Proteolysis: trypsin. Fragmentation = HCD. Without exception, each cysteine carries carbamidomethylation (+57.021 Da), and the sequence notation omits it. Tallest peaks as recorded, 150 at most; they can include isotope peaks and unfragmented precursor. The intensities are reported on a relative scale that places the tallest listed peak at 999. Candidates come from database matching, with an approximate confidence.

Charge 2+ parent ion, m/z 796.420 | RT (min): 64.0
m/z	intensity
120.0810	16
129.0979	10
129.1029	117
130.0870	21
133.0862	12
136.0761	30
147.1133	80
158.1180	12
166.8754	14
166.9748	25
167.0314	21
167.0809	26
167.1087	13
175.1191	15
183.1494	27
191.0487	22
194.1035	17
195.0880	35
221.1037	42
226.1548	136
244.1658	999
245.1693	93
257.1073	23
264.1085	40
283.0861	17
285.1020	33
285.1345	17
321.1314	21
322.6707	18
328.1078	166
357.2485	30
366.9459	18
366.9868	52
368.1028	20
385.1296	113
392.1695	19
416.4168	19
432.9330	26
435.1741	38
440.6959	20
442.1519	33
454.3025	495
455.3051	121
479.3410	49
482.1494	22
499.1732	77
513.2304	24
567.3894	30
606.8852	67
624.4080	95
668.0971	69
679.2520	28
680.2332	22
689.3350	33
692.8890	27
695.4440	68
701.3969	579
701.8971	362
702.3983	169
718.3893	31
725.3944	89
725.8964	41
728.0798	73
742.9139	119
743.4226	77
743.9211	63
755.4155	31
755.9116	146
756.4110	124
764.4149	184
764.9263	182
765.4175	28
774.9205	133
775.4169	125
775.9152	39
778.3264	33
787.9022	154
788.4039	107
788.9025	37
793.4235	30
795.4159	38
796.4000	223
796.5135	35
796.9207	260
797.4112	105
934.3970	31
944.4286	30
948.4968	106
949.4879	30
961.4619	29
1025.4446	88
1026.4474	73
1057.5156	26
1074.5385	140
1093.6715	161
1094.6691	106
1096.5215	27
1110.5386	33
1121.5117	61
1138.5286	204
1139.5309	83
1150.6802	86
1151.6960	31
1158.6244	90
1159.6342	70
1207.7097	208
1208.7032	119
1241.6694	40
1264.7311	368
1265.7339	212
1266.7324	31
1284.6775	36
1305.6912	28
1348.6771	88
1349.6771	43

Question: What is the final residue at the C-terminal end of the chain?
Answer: Lysine (K).

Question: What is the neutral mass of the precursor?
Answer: Neutral mass: 1590.825 Da; formula: (m/z − 1.00728) × 2.

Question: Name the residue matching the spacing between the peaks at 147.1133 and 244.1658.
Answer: Peak-to-peak difference 97.0525; matches proline (P), residue mass 97.0528.

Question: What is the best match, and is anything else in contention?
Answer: (carb)-M(ox)HGGGPTVTAGLPLPK, very strong, 99%

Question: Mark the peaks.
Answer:
m/z 129.1029: y1-18
m/z 130.0870: y1-17
m/z 147.1133: y1
m/z 191.0487: b1
m/z 195.0880: int(HG)
m/z 226.1548: y2-18
m/z 244.1658: y2
m/z 245.1693: y2 M+1
m/z 264.1085: b2-64
m/z 321.1314: b3-64
m/z 328.1078: b2
m/z 357.2485: y3
m/z 385.1296: b3
m/z 435.1741: b5-64
m/z 442.1519: b4
m/z 454.3025: y4
m/z 455.3051: y4 M+1
m/z 499.1732: b5
m/z 513.2304: b11(2+)
m/z 567.3894: y5
m/z 624.4080: y6
m/z 679.2520: b7-18
m/z 692.8890: y15-17(2+)
m/z 695.4440: y7
m/z 701.3969: y15(2+)
m/z 701.8971: y15(2+) M+1
m/z 702.3983: y15(2+) M+2
m/z 764.4149: parent-64(2+)
m/z 778.3264: b8-18
m/z 787.9022: parent-17(2+)
m/z 788.4039: parent-17(2+) M+1
m/z 788.9025: parent-17(2+) M+2
m/z 1025.4446: b11
m/z 1026.4474: b11 M+1
m/z 1074.5385: b12-64
m/z 1093.6715: y11
m/z 1094.6691: y11 M+1
m/z 1110.5386: a12
m/z 1138.5286: b12
m/z 1139.5309: b12 M+1
m/z 1150.6802: y12
m/z 1207.7097: y13
m/z 1208.7032: y13 M+1
m/z 1264.7311: y14
m/z 1265.7339: y14 M+1
m/z 1266.7324: y14 M+2
m/z 1284.6775: b14-64
m/z 1348.6771: b14
m/z 1349.6771: b14 M+1